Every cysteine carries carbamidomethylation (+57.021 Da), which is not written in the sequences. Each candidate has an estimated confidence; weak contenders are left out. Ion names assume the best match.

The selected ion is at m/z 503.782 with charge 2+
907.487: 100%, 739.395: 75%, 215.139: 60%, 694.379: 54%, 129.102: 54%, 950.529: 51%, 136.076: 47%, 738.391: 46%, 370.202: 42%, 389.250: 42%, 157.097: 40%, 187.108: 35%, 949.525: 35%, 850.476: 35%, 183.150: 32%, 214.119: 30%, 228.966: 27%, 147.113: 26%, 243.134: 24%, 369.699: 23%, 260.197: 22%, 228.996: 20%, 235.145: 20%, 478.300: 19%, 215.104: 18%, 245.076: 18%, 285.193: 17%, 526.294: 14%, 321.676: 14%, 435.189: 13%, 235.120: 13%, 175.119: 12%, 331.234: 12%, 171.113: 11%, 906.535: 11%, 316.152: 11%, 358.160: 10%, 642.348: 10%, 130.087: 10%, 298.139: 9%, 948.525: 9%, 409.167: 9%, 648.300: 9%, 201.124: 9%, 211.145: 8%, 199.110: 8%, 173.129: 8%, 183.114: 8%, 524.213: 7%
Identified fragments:
147.11  y1
260.20  y2
331.23  y3
478.30  y4
694.38  y6
850.48  y8
907.49  y9
157.10  b2
214.12  b3
130.09  y1-17
129.10  a2
298.14  internal-VSE-18
316.15  internal-VSE
435.19  internal-SEFA
Interpretation: VGGVSEFALK [almost certain]
Modified residues: none
Intensity explained: 35%
Bonds covered: 8 of 9
Precursor neutral mass: 1005.549 Da
Likely interfering peptide: IEDVTPIPHDTIR (3+, m/z 502.60): y1 175.12, b2 243.13, b3 358.16, y3 389.25, y6 738.39, y8 948.53

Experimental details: Proteolysis was carried out with trypsin. Spectra were recorded on Orbitrap Exploris 480 using HCD fragmentation.